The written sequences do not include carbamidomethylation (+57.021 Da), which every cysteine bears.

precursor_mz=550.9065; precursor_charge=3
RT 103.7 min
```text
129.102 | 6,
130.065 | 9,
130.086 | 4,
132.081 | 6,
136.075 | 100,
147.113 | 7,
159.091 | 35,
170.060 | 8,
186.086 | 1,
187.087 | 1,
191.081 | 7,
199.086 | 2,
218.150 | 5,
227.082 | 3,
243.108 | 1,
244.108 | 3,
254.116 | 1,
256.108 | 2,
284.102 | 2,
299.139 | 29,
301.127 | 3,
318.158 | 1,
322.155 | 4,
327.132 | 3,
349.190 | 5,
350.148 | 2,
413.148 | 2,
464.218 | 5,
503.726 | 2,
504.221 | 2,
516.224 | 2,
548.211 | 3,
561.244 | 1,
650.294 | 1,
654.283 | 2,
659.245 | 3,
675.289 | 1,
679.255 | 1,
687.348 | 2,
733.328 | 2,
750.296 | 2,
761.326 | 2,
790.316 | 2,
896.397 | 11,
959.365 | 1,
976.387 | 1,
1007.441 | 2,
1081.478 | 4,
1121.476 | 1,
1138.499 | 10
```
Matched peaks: 147.113 is y1 +K; 218.150 is y2 +A; 349.190 is y3 +M; 464.218 is y4 +D; 650.294 is y5 +W; 733.328 is y6 +T[-18.0106]; 896.397 is y7 +Y; 1081.478 is y9 +GQ; 1138.499 is y10 +G; 327.132 is b2 +YY; 129.102 is y1-18; 130.086 is y1-17; 503.726 is y8-18^2; 504.221 is y8-17^2; 1121.476 is y10-17; 561.244 is y10-17^2; 654.283 is y11-17^2; 299.139 is a2; 186.086 is GQ internal; 243.108 is GGQ internal; 244.108 is WG internal; 301.127 is WGG internal; 322.155 is YW-28 internal; 350.148 is YW internal; 548.211 is YT[-18.0106]WD internal; 136.075 is imm Y; 159.091 is imm W
Proposed peptides:
* YYWGGQYT[-18.0106]WDMAK - good, 90%
Mods: dehydration on T8; Calculated monoisotopic mass: 1649.6973 Da; Explained intensity: 80%; Cleavages seen: 10 of 12; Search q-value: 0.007; Protein match: Fibrinogen beta chain (FGB, P02675); Location: 446-458; Protein's organism: Homo sapiens; Measured neutral mass: 1649.698 Da; Order not fixed by the main ion series: G5-Q6

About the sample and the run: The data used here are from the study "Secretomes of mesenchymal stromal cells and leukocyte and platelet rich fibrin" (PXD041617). The sample under study is from Homo sapiens. Conditions of this sample: material: L-PRF conditioned medium; extract: conditioned medium, 3 kDa ultrafiltration. Peptides were generated by digestion with trypsin. Acquisition details: instrument LTQ Orbitrap Elite, fragmentation HCD.